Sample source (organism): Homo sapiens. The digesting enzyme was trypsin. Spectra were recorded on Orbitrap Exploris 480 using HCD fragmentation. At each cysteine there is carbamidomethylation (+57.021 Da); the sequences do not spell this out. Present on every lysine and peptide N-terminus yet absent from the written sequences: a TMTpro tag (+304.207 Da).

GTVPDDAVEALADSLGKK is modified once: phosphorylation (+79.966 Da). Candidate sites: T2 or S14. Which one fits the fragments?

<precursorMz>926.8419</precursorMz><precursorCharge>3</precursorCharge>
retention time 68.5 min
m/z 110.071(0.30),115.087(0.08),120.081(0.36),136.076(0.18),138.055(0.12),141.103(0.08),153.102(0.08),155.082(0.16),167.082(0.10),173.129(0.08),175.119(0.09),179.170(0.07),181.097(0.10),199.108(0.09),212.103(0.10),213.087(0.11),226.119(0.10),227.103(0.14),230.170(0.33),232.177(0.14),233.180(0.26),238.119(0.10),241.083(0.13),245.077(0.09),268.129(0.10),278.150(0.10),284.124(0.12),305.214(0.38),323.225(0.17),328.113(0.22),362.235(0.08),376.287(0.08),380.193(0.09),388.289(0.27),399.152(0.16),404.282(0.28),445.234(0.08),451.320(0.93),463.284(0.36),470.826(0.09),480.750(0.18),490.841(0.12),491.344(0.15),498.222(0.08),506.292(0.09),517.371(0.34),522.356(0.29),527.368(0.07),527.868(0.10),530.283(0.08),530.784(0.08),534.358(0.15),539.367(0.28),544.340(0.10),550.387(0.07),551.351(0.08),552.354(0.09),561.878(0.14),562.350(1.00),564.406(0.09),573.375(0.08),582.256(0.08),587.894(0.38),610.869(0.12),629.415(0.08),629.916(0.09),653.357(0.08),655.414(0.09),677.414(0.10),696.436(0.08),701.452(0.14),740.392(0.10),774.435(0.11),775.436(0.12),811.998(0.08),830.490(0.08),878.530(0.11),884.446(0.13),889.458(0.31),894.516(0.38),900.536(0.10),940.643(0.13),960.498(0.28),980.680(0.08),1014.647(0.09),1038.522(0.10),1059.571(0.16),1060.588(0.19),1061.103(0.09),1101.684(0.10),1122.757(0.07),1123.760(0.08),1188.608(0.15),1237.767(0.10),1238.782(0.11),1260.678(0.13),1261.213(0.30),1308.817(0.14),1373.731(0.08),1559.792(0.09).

S14, not T2, is consistent with b2 at 463.284, b3 at 562.350 and b6 at 889.458. The modification sits at S14, so the peptide is GTVPDDAVEALADS(ph)LGKK.

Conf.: 0.99
Peak assignments: {"whole tag": 305.214, "PDD internal": 328.113, "b1": 362.235, "PDDA internal": 399.152, "y1": 451.320, "b2": 463.284, "y3^2+": 470.826, "PDDAV internal": 498.222, "y4^2+": 527.368, "y4^2+ isotope": 527.868, "a3": 534.358, "b3-H2O": 544.340, "y5-H3PO4^2+": 561.878, "b3": 562.350, "y5^2+": 610.869, "b5": 774.435, "b6": 889.458, "y3": 940.643, "b7": 960.498, "b8": 1059.571, "y5-H3PO4": 1122.757, "y5-H3PO4 isotope": 1123.760, "b9": 1188.608, "y6-H3PO4": 1237.767, "y7-H3PO4": 1308.817}